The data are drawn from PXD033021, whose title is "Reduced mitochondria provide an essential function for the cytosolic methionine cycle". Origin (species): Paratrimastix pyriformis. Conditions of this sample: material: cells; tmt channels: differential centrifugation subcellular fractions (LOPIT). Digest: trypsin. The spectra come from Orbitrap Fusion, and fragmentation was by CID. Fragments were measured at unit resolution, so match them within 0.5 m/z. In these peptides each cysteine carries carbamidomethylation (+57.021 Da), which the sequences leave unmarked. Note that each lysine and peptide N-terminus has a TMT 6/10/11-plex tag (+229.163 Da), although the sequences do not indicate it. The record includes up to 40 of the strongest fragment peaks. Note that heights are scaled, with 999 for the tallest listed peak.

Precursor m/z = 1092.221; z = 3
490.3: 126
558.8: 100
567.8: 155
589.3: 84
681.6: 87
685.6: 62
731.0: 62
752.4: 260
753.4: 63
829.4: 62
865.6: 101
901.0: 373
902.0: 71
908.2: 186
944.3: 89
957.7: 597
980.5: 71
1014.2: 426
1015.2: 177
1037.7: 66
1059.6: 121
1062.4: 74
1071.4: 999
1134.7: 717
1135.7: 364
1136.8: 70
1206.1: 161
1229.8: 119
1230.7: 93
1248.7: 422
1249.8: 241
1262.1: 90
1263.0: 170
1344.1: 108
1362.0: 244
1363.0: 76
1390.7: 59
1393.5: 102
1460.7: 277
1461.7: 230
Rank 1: YHALDDDGICAPNEIINPGDIYVNK (near certain, 99%)
Modified residues: only the fixed ones
Chemical formula: C139[13C]8H226N34[15N]2O46S
Theoretical neutral mass: 3273.6382 Da
Explained intensity: 85%
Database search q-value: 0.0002
Source protein: DNA-directed RNA polymerase subunit beta (PAPYR_2188, A0ABQ8USS4)
Position in protein: 802-826
Organism: Paratrimastix pyriformis
Measured neutral mass: 3273.641 Da
Residues the ladder does not order: Y1-D5, C10-A11, P12-E14, N24-K25
Labelled peaks: y_2 490.3; b_8^2+ 558.8; y_8^2+ 567.8; y_3 589.3; y_10^2+ 681.6; b_11^2+ 731.0; y_4 752.4; y_4 isotope 753.4; b_5 829.4; y_5 865.6; b_14^2+ 901.0; y_14^2+ 908.2; b_15^2+ 957.7; y_6 980.5; b_16^2+ 1014.2; y_7 1037.7; b_7 1059.6; b_17^2+ 1071.4; y_8 1134.7; y_8 isotope 1135.7; b_20^2+ 1206.1; b_9 1229.8; y_9 1248.7; y_9 isotope 1249.8; b_21^2+ 1262.1; b_22^2+ 1344.1; b_23^2+ 1393.5; b_11 1460.7; b_11 isotope 1461.7